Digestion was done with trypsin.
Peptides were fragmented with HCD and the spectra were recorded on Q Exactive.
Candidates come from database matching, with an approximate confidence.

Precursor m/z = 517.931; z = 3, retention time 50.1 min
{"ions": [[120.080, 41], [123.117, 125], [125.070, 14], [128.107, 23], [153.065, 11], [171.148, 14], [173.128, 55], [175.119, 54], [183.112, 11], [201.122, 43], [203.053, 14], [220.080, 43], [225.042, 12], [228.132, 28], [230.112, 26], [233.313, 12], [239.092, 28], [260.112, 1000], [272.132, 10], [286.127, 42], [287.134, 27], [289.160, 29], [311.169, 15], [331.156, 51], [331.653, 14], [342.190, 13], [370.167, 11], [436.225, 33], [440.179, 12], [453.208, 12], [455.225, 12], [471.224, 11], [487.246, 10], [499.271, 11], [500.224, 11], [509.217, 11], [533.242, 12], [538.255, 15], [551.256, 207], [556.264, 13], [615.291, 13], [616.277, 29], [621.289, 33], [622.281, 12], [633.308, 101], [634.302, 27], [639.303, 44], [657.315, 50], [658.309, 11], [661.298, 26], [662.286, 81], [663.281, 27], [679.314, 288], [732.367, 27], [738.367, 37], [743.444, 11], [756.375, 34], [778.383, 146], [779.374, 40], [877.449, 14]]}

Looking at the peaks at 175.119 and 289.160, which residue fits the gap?
The interval measures 114.041 and matches asparagine (N), residue mass 114.043.

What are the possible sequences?
VTQGTTSVVQS[+27.9949]FNR
Posterior probability: 90%
Close rivals: nothing close

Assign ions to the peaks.
m/z 175.119: y(1)
m/z 289.160: y(2)
m/z 436.225: y(3)
m/z 551.256: y(4)
m/z 679.314: y(5)
m/z 778.383: y(6)
m/z 877.449: y(7)
m/z 201.122: b(2)
m/z 487.246: b(5)
m/z 272.132: y(2)-NH3
m/z 533.242: y(4)-H2O
m/z 661.298: y(5)-H2O
m/z 662.286: y(5)-NH3
m/z 331.156: y(5)-H2O++
m/z 331.653: y(5)-NH3++
m/z 183.112: b(2)-H2O
m/z 311.169: b(3)-H2O
m/z 657.315: b(7)-H2O
m/z 658.309: b(7)-NH3
m/z 756.375: b(8)-H2O
m/z 173.128: a(2)
m/z 287.134: int(TQG)
m/z 120.080: Imm-F

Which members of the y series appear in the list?
y1, y2, y3, y4, y5, y6 and y7.

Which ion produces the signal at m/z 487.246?
Peak at m/z 487.246, assigned b(5): the first 5 residues (VTQGT), charge 1+.